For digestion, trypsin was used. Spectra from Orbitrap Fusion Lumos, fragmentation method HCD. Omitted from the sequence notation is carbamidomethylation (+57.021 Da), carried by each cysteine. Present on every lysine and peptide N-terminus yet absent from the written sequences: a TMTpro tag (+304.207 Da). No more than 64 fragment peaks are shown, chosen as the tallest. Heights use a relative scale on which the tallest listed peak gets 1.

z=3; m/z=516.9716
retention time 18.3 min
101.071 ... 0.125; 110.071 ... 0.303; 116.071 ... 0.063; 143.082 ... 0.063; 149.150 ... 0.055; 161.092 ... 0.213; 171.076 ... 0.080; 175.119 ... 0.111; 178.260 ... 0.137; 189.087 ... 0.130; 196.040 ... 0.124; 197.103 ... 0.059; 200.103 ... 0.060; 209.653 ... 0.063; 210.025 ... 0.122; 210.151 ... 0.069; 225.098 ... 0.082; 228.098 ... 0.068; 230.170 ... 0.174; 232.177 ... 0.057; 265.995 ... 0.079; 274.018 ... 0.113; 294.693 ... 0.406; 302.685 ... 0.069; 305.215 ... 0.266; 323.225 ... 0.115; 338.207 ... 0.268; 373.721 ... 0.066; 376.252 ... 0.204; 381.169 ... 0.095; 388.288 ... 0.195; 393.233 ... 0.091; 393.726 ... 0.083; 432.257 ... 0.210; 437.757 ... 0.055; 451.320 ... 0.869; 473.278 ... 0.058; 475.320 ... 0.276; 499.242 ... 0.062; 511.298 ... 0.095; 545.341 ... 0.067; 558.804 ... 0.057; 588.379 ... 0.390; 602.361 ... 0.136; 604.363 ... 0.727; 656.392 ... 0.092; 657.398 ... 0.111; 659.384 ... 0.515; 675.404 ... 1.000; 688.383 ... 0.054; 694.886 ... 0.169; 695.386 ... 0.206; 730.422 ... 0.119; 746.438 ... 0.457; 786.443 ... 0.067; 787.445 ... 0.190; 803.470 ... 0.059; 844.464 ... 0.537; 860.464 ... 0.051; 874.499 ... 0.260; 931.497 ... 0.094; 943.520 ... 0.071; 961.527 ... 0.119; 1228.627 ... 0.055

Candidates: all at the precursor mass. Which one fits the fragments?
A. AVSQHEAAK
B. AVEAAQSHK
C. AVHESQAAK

Choice B, AVEAAQSHK. b and y ions that find a matching peak: 3 for A, 14 for B and 3 for C.

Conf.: confident
Fragment annotation: [(451.320, "y_1 +K"), (588.379, "y_2 +H"), (294.693, "y_2^2+"), (338.207, "y_3^2+ +S"), (803.470, "y_4 +Q"), (437.757, "y_5^2+ +A"), (473.278, "y_6^2+ +A"), (376.252, "b_1 +A"), (475.320, "b_2 +V"), (604.363, "b_3 +E"), (675.404, "b_4 +A"), (746.438, "b_5 +A"), (874.499, "b_6 +Q"), (961.527, "b_7 +S"), (657.398, "y_3-18"), (786.443, "y_4-17"), (393.233, "y_4-18^2+"), (393.726, "y_4-17^2+"), (943.520, "b_7-18"), (511.298, "precursor-17^3+"), (143.082, "int(AA)"), (197.103, "int(SH-28)"), (200.103, "int(AQ)"), (225.098, "int(SH)"), (101.071, "imm Q"), (110.071, "imm H"), (305.215, "whole tag")]